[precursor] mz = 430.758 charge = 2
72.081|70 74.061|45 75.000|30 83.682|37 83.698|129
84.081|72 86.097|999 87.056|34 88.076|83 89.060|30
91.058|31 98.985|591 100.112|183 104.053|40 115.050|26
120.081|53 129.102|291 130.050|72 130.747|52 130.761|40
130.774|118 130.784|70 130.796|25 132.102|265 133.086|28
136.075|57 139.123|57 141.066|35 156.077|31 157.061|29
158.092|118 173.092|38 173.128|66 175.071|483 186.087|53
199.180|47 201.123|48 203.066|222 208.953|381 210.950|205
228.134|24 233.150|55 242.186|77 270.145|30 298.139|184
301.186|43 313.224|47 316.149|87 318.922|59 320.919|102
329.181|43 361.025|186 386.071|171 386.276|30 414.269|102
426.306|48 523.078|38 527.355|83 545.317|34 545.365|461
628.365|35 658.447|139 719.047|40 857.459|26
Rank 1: DSLIKATI
ID confidence: probable, 85%
Close rivals: n/a
Mods: none
Backbone bonds with an ion: 4 of 7
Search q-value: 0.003
Neutral mass: 859.501 Da
Residues the ladder does not order: D1-S2, I4-A6
Fragment ions: 86.097: immonium L/I, 175.071: a2, 545.365: y5, 132.102: y1, 203.066: b2, 298.139: b3-H2O, 658.447: y6, 414.269: y4-H2O, 316.149: b3, 527.355: y5-H2O, 242.186: IK internal, 84.081: immonium K-NH3, 173.128: SL-CO internal, 233.150: y2, 201.123: SL internal, 426.306: LIKA internal, 313.224: IKA internal, 74.061: immonium T, 301.186: KAT internal, 173.092: AT internal, 628.365: b6

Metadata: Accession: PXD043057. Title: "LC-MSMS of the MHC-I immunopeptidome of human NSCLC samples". Derived from Homo sapiens. Sample details: material: lung tumor tissue; clinical group: non-small cell lung carcinoma; extract: MHC class I immunoprecipitation (W6/32), eluted peptides. Enzyme field: none; sample not digested. Mass spectrometer: orbitrap.